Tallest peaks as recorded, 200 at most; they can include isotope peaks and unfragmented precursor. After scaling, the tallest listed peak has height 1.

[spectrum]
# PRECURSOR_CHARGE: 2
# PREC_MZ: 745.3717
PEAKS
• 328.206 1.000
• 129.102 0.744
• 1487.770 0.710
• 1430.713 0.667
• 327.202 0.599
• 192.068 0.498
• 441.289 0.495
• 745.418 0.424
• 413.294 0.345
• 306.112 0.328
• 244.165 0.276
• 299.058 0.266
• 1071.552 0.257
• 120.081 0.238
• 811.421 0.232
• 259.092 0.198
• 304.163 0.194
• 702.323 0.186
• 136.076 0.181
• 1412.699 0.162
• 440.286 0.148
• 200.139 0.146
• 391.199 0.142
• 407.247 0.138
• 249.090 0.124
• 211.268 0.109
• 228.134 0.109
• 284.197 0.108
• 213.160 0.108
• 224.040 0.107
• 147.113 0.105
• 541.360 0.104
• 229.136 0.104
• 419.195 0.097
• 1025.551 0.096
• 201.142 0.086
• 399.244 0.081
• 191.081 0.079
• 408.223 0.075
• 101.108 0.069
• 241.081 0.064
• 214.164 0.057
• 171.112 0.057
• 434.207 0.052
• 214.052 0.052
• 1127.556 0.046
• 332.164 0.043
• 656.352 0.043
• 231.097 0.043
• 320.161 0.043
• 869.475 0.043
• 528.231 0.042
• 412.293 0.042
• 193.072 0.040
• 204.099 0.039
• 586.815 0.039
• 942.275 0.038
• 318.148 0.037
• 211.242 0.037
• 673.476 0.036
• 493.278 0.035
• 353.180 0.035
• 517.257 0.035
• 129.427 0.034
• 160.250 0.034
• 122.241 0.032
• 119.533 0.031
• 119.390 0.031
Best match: TM(ox)GLPYPGGPQIDK
Estimated confidence: 90%
Close rivals: none close
PTMs: oxidation on M2
Bond coverage: 4 of 13
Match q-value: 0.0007
Organism: Bacillus subtilis
Neutral mass: 1488.729 Da
What each peak is:
- Imm-K, 101.108
- y1-H2O+, 129.102
- Imm-Y, 136.076
- y1+, 147.113
- b2+, 249.090
- b3+, 306.112
- a4+, 391.199
- b4+, 419.195
- y10+, 1071.552

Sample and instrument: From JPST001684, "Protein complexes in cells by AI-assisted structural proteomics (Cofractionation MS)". Source species: Bacillus subtilis subsp. subtilis str. 168. Sample details: strain: 168. Proteins were proteolysed with trypsin. Data were collected on Q Exactive.